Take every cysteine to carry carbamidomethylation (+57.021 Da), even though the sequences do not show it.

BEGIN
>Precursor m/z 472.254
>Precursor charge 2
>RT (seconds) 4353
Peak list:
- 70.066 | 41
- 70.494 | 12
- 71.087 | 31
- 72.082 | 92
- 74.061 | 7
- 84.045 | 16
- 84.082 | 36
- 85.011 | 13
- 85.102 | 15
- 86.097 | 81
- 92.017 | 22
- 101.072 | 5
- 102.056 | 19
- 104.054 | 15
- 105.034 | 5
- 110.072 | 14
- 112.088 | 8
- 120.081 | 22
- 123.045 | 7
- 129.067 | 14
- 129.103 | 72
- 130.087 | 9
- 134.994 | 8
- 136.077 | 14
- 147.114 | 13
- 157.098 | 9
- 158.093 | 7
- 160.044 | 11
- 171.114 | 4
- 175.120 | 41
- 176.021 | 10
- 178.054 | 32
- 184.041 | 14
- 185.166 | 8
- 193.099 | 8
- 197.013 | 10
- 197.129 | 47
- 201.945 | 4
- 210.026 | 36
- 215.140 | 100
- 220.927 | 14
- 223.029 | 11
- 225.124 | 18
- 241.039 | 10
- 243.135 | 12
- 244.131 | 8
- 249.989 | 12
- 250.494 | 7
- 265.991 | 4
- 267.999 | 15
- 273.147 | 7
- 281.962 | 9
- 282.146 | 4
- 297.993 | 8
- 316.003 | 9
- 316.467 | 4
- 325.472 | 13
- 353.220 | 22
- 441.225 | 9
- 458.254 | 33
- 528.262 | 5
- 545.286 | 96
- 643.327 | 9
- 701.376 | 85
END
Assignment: EIGVSPWR
Estimated confidence: very likely, 95%
PTMs: none | Calculated monoisotopic mass: 942.4923 Da | Explained intensity: 56% | Bonds covered: 4 of 7 | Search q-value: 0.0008 | Measured neutral mass: 942.493 Da | Stretches of unproven order: E1-I2, G3-V4, P6-W7
Assigned peaks: 70.066 imm P, 72.082 imm V, 84.045 imm E-H2O, 86.097 imm L/I, 102.056 a1, 112.088 imm R-NH3, 129.103 GV-CO internal, 157.098 GV internal, 158.093 y1-NH3, 171.114 IG internal, 175.120 y1, 215.140 a2, 225.124 b2-H2O, 243.135 b2, 244.131 GVS internal, 273.147 y4++, 282.146 b3-H2O, 441.225 y3-NH3, 458.254 y3, 528.262 y4-NH3, 545.286 y4, 701.376 y6

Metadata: Cleaved with trypsin. Data were collected on Q Exactive.